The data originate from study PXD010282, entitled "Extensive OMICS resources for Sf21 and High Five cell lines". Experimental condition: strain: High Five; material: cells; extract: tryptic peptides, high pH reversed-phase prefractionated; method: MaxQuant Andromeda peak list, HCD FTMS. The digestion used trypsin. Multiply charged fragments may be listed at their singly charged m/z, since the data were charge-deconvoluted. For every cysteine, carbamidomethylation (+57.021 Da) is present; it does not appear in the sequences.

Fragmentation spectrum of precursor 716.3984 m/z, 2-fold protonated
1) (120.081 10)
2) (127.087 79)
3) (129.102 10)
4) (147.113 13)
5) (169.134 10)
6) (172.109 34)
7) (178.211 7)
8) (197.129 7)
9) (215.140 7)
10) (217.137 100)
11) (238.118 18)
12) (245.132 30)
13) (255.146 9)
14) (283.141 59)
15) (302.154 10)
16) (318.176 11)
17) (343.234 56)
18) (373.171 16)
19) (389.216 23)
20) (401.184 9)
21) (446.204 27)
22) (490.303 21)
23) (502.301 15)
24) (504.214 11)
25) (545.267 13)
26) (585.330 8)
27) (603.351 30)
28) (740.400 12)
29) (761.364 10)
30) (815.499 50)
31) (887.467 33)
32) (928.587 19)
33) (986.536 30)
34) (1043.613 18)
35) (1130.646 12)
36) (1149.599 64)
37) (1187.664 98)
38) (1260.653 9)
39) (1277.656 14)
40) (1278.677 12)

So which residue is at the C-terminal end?
K = lysine.

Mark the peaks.
147.113 = y1, 318.176 = y3, 389.216 = y4, 502.301 = y5, 603.351 = y6, 815.499 = y8, 928.587 = y9, 1043.613 = y10, 1130.646 = y11, 1187.664 = y12, 245.132 = b2, 302.154 = b3, 504.214 = b5, 129.102 = y1-H2O, 585.330 = y6-H2O, 217.137 = a2, 197.129 = internal-LT-H2O, 215.140 = internal-LT, 373.171 = internal-LGSD

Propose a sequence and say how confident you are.
* MLGSDIVLTIAGNK [99%]

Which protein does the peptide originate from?
Ras-related protein Rab-21 (SFRICE_004572, A0A2H1WC25, Spodoptera frugiperda), residues 111 to 124; it is shared, with other genes numbering 2.

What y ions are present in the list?
y1, y3, y4, y5, y6, y8, y9, y10, y11 and y12.

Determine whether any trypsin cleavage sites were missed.
None present.

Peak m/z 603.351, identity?
The signal at m/z 603.351 corresponds to y6, namely the last 6 residues (TIAGNK), charge 1+.